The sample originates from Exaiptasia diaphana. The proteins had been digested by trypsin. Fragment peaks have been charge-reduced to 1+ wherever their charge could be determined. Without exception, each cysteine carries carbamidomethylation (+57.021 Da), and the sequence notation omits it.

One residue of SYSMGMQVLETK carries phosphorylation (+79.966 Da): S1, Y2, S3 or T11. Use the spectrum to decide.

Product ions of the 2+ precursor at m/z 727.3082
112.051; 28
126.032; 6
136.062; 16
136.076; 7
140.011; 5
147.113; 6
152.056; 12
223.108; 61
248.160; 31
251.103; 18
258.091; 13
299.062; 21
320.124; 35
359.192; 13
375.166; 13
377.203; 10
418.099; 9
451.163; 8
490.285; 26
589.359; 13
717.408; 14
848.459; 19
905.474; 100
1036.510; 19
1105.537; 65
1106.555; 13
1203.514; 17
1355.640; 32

The modification lies on S3, hence SYS[Phospho]MGMQVLETK. Judged by b2+ at 251.103 and y10+ at 1203.514, the fit is to S3 and not to Y2. Fits S3, not S1: b2+ at 251.103 and y10+ at 1203.514. S3, not T11, is consistent with y2+ at 248.160, y4+ at 490.285 and y8+ at 905.474.

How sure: 0.99
Fragment annotation: 905.474 y8+; 1105.537 y10-H3PO4+; 223.108 a2+; 320.124 b3-H3PO4+; 248.160 y2+; 490.285 y4+; 1036.510 y9+; 848.459 y7+; 251.103 b2+; 1203.514 y10+; 717.408 y6+; 589.359 y5+; 359.192 y3-H2O+; 377.203 y3+; 418.099 b3+; 451.163 b4-H3PO4+; 136.076 immonium Y; 147.113 y1+